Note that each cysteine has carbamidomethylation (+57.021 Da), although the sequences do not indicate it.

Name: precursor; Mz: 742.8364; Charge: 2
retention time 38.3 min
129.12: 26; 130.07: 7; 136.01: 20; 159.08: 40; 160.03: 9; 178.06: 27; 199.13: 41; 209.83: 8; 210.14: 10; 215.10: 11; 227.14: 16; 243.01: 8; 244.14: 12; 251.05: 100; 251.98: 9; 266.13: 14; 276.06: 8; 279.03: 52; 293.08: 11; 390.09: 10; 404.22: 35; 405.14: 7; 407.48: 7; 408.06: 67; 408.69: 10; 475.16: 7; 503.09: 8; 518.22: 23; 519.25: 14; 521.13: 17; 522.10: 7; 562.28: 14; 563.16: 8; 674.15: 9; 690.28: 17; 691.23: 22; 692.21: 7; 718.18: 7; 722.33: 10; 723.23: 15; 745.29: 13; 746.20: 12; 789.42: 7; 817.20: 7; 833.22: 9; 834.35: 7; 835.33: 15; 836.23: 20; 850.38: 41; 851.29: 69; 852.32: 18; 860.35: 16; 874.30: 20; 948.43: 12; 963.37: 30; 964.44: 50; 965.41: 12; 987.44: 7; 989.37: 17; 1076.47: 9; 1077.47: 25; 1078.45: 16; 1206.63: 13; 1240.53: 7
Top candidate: DYELLCGDN[Deamidated]TRK, very strong
Theoretical neutral mass: 1483.6613 Da
Explained intensity: 50%
Bonds covered: 7 of 11
Measured neutral mass: 1483.658 Da
Residues whose order the peaks leave open: D1-Y2, G7-D8, T10-K12
Peak assignments:
129.12: 26 "y1-H2O"; 130.07: 7 "?"; 136.01: 20 "imm(Y)"; 159.08: 40 "?"; 160.03: 9 "?"; 178.06: 27 "?"; 199.13: 41 "?"; 209.83: 8 "?"; 210.14: 10 "?"; 215.10: 11 "?"; 227.14: 16 "?"; 243.01: 8 "?"; 244.14: 12 "?"; 251.05: 100 "a2"; 251.98: 9 "?"; 266.13: 14 "?"; 276.06: 8 "?"; 279.03: 52 "b2"; 293.08: 11 "?"; 390.09: 10 "b3-H2O"; 404.22: 35 "y3"; 405.14: 7 "y3 M+1"; 407.48: 7 "?"; 408.06: 67 "b3"; 408.69: 10 "?"; 475.16: 7 "?"; 503.09: 8 "b4-H2O"; 518.22: 23 "?"; 519.25: 14 "y4"; 521.13: 17 "b4"; 522.10: 7 "b4 M+1"; 562.28: 14 "?"; 563.16: 8 "?"; 674.15: 9 "?"; 690.28: 17 "?"; 691.23: 22 "y6"; 692.21: 7 "y6 M+1"; 718.18: 7 "?"; 722.33: 10 "?"; 723.23: 15 "?"; 745.29: 13 "?"; 746.20: 12 "?"; 789.42: 7 "?"; 817.20: 7 "?"; 833.22: 9 "b7-H2O or y7-H2O"; 834.35: 7 "?"; 835.33: 15 "?"; 836.23: 20 "?"; 850.38: 41 "?"; 851.29: 69 "y7"; 852.32: 18 "y7 M+1"; 860.35: 16 "?"; 874.30: 20 "?"; 948.43: 12 "?"; 963.37: 30 "?"; 964.44: 50 "y8"; 965.41: 12 "y8 M+1"; 987.44: 7 "?"; 989.37: 17 "?"; 1076.47: 9 "?"; 1077.47: 25 "y9"; 1078.45: 16 "y9 M+1"; 1206.63: 13 "y10"; 1240.53: 7 "?"

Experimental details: Digest: trypsin. Fragmentation used: HCD. Fragment masses are of low resolution, good to about 0.5 m/z.